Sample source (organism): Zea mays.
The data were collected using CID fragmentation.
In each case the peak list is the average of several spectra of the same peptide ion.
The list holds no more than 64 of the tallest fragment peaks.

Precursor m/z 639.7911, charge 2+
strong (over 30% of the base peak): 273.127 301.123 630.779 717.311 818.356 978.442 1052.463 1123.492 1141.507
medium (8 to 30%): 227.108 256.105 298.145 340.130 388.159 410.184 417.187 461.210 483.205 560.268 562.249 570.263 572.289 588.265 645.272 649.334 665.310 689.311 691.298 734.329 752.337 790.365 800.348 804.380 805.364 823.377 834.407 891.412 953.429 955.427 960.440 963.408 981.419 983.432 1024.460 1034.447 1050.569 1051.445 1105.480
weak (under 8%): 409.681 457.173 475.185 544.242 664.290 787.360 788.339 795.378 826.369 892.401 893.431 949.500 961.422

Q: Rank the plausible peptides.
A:
#1 HYSSLETYAAH, 0.99

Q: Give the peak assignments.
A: 227.108 (y2), 298.145 (y3), 461.210 (y4), 562.249 (y5), 691.298 (y6), 804.380 (y7), 891.412 (y8), 978.442 (y9), 1141.507 (y10), 301.123 (b2), 388.159 (b3), 475.185 (b4), 588.265 (b5), 717.311 (b6), 818.356 (b7), 409.681 (b7²⁺), 981.419 (b8), 1052.463 (b9), 1123.492 (b10), 544.242 (y5-H2O), 960.440 (y9-H2O), 457.173 (b4-H2O), 570.263 (b5-H2O), 800.348 (b7-H2O), 963.408 (b8-H2O), 1034.447 (b9-H2O), 1105.480 (b10-H2O), 273.127 (a2), 560.268 (a5), 689.311 (a6), 790.365 (a7), 953.429 (a8), 1024.460 (a9), 630.779 (precursor-H2O²⁺), 417.187 (internal-SSLE), 892.401 (y8+i)

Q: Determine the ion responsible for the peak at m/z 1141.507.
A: m/z: 1141.507 | Ion: y10 | Description: the last 10 residues (YSSLETYAAH), charge 1+